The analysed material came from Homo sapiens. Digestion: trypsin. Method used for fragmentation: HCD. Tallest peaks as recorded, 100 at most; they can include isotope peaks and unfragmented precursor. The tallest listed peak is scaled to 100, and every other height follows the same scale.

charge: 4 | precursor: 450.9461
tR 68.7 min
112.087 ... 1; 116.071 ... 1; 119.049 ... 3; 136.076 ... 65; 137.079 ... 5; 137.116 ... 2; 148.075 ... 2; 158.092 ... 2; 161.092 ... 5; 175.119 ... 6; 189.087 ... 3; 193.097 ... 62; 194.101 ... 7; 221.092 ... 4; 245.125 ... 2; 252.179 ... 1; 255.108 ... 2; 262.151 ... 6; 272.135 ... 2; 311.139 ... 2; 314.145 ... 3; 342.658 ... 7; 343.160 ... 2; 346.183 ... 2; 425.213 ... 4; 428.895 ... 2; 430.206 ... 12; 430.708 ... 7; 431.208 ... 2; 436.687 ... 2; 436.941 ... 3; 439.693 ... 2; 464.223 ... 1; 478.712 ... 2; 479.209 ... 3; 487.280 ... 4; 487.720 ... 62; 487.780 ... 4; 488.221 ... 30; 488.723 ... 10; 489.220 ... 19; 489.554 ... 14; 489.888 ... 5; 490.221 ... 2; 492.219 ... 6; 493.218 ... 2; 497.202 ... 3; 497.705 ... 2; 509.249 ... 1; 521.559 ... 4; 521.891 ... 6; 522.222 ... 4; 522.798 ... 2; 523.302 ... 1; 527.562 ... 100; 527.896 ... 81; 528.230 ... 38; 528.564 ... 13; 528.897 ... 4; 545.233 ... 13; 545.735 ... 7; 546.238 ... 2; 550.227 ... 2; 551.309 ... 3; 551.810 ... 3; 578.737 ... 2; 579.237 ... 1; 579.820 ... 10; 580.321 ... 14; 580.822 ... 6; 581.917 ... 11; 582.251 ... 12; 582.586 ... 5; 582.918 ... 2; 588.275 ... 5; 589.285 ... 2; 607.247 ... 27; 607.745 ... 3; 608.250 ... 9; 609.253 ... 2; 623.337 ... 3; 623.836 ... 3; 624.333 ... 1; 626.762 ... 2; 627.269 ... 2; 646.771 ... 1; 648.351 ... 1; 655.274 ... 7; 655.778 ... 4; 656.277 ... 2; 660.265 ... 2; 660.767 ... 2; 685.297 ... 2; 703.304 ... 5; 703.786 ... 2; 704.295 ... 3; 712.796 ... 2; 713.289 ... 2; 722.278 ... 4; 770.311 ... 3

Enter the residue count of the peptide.
14 residues long.

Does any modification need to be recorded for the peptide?
None.

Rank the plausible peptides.
GYDRGYDDRDYYSR [99%]

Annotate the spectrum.
m/z 112.087: R-17 immonium
m/z 136.076: Y immonium
m/z 137.079: Y immonium M+1
m/z 158.092: y1-17
m/z 175.119: y1
m/z 193.097: a2
m/z 194.101: a2 M+1
m/z 221.092: b2
m/z 245.125: y2-17
m/z 262.151: y2
m/z 272.135: internal DR
m/z 425.213: y3
m/z 430.206: y6^2+
m/z 430.708: y6^2+ M+1
m/z 431.208: y6^2+ M+2
m/z 436.687: y13^4+
m/z 436.941: y13^4+ M+1
m/z 464.223: a4
m/z 478.712: y7-18^2+
m/z 479.209: y7-17^2+
m/z 487.720: y7^2+
m/z 488.221: y7^2+ M+1
m/z 488.723: y7^2+ M+2
m/z 492.219: b4
m/z 493.218: b4 M+1
m/z 527.562: y12^3+
m/z 527.896: y12^3+ M+1
m/z 528.230: y12^3+ M+2
m/z 528.564: y12^3+ M+3
m/z 545.233: y8^2+
m/z 545.735: y8^2+ M+1
m/z 546.238: y8^2+ M+2
m/z 550.227: internal YDDR
m/z 581.917: y13^3+
m/z 582.251: y13^3+ M+1
m/z 582.586: y13^3+ M+2
m/z 582.918: y13^3+ M+3
m/z 588.275: y4
m/z 607.247: b10^2+
m/z 607.745: b10^2+ M+1
m/z 626.762: y9^2+
m/z 627.269: y9^2+ M+1
m/z 655.274: y10^2+
m/z 655.778: y10^2+ M+1
m/z 656.277: y10^2+ M+2
m/z 685.297: y5-18
m/z 703.304: y5
m/z 770.311: b12^2+